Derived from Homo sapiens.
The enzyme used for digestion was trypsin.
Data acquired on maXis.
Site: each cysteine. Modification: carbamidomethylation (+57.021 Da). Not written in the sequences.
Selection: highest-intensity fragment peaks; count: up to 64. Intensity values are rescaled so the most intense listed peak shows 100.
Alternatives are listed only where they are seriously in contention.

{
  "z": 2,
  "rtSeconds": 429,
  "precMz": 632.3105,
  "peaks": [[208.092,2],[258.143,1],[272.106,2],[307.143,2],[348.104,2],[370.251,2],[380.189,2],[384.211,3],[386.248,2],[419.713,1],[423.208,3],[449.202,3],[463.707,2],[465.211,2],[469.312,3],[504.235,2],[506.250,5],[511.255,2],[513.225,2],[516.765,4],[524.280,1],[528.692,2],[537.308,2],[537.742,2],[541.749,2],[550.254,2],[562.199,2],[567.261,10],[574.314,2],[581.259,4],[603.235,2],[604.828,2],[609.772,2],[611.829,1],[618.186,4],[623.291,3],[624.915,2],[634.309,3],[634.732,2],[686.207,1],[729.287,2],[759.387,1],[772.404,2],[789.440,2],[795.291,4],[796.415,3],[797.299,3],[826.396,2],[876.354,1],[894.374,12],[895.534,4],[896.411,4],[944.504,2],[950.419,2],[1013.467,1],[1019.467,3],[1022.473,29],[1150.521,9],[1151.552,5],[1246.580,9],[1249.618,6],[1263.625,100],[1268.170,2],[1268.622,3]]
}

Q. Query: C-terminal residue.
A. That is lysine (K).

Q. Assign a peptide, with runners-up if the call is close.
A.
1. IQKVCEGAACK | 0.98

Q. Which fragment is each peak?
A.
| m/z | ion |
|---|---|
| 1022.473 | y9 |
| 894.374 | y8 |
| 567.261 | y10-NH3^2+ |
| 1150.521 | y10 |
| 469.312 | b4 |
| 550.254 | b10-H2O^2+ |
| 370.251 | b3 |
| 307.143 | y2 |
| 876.354 | y8-H2O |

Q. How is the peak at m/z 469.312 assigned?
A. Peak at m/z 469.312, assigned b4: the first 4 residues (IQKV), charge 1+.

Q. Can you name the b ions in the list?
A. b3 and b4.

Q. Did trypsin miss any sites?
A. 1 altogether: after K3.

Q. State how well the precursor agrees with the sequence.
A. -3.7 ppm, based on a calculated m/z of 632.3128.